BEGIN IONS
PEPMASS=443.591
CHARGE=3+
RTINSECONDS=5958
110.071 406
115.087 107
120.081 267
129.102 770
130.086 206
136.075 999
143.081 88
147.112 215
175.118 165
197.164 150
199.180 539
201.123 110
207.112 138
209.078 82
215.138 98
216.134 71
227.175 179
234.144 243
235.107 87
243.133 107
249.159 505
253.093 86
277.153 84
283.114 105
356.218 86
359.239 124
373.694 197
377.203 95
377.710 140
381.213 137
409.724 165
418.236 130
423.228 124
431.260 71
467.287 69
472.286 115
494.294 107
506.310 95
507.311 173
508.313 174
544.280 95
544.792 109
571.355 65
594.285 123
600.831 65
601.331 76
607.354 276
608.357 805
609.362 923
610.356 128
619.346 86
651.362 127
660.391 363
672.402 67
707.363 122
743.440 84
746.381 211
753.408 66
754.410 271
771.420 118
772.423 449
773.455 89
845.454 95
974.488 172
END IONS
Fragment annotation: y1 +K at 147.112; y2 +S at 234.144; y3 +F at 381.213; y4 +I at 494.294; y6 +HD at 746.381; y6 2+ at 373.694; y7 +V at 845.454; y7 2+ at 423.228; y8 +E at 974.488; y10 2+ +LL at 600.831; b7 2+ at 418.236; y1-H2O at 129.102; y1-NH3 at 130.086; y2-H2O at 216.134; b4-NH3 at 467.287; b7-NH3 2+ at 409.724; internal LLE at 356.218; imm. H at 110.071; imm. F at 120.081; y10 2+ M+1 at 601.331
Top hit: KLLEVHDIFSK (prob. 99%)
Modifications: none
Formula: C62H101N15O17
Share of listed intensity explained: 30%
Source protein: Cell division control protein 53 (CDC53, Q12018)
Residues: 382-392
Organism: Saccharomyces cerevisiae
Neutral mass: 1327.751 Da
Order not fixed by the main ion series: H6-D7

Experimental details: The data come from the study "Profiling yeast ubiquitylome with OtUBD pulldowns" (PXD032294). The sample was obtained from Saccharomyces cerevisiae. Sample conditions: material: whole cell lysate, affinity pulldown eluate; medium: YPD; time: mid-exponential phase. Digestion enzyme: trypsin. Spectra were acquired on Q Exactive.